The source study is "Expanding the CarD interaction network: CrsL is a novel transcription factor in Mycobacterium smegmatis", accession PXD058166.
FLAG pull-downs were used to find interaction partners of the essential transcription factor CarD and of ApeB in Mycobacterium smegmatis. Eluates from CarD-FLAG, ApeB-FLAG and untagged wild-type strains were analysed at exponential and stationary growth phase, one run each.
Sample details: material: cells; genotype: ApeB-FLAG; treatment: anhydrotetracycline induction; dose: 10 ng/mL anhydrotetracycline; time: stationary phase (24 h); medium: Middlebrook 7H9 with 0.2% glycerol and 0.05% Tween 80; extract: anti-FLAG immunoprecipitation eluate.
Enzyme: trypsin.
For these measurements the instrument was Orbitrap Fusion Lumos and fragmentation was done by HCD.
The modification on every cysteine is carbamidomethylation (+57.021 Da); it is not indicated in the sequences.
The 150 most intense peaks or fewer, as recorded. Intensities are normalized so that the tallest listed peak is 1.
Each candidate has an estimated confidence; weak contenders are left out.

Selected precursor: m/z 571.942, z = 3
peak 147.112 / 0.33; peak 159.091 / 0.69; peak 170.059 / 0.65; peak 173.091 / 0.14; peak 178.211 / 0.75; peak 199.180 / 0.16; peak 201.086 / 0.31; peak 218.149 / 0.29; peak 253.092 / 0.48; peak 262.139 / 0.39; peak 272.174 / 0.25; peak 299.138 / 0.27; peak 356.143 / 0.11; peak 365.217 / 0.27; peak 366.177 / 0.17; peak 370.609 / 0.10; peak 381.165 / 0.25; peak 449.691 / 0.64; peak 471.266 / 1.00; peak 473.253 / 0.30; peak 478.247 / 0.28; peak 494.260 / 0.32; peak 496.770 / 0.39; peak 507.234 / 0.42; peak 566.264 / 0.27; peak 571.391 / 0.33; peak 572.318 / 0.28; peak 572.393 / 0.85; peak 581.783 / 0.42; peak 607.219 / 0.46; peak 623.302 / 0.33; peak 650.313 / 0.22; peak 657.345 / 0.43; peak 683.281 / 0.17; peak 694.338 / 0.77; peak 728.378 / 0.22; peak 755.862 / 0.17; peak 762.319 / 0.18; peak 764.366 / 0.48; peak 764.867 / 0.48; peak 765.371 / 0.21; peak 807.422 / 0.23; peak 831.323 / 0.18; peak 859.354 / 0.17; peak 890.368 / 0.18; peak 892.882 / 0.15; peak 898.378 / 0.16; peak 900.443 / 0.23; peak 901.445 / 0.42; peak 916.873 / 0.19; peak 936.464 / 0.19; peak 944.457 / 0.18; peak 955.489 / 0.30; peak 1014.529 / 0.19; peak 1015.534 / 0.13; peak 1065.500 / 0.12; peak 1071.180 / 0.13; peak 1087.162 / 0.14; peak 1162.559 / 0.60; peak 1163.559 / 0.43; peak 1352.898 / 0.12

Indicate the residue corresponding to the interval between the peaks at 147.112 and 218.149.
Observed difference: 71.037. Matching residue: alanine (A). Residue mass: 71.037.

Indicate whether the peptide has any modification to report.
None.

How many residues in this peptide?
Number of residues: 14.

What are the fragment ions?
147.112: y1
159.091: immonium W
218.149: y2
272.174: a2
356.143: internal PEE
365.217: y3
366.177: internal LDH
494.260: y4
566.264: precursor-NH3+++
581.783: y10++
623.302: y5
650.313: y11++
694.338: y6
764.366: y13++
764.867: y13++ 13C
765.371: y13++ 13C2
807.422: y7
936.464: y8
1065.500: y9
1162.559: y10
1163.559: y10 13C

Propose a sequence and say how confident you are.
#1 WLDHPEELAEEFAK, probability 0.99

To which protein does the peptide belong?
Catalase-peroxidase 1 (katG1, A0R609), residues 404 to 417.